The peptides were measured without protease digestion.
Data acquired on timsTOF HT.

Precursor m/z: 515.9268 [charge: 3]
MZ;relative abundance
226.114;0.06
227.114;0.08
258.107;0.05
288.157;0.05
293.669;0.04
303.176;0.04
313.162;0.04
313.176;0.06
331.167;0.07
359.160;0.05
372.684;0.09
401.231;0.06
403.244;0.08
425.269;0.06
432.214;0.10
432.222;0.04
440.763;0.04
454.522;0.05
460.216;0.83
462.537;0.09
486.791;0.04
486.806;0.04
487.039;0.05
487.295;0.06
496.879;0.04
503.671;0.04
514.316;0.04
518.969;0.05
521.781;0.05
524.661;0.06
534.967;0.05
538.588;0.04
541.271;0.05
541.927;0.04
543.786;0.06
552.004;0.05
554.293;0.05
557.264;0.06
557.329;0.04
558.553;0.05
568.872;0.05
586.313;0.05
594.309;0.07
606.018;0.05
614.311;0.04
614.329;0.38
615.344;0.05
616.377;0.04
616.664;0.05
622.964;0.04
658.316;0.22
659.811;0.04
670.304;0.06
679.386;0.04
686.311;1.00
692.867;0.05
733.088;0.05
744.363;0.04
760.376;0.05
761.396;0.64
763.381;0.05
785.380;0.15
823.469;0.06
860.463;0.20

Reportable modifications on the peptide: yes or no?
No, there is none to report.

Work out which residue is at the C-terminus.
D, that is, aspartate.

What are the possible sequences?
RSSEPEVFVRPQD, 99%

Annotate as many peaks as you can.
227.114 is b(2)-NH3 | 303.176 is a(3) | 313.162 is b(3)-H2O | 331.167 is b(3) | 359.160 is y(3) | 372.684 is y(6)-NH3++ | 403.244 is internal FVR | 432.222 is a(4) | 460.216 is b(4) | 543.786 is y(9)++ | 557.264 is b(5) | 594.309 is b(10)++ | 614.329 is y(5) | 658.316 is a(6) | 686.311 is b(6) | 744.363 is y(6)-NH3 | 761.396 is y(6) | 785.380 is b(7) | 860.463 is y(7)

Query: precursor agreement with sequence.
The theoretical value, m/z 515.9267, yields a relative error of +0.2 ppm.

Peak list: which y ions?
y3, y5, y6, y7 and y9.

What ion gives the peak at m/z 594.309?
The annotation at m/z 594.309 is b(10)++, which stands for the first 10 residues (RSSEPEVFVR), charge 2+.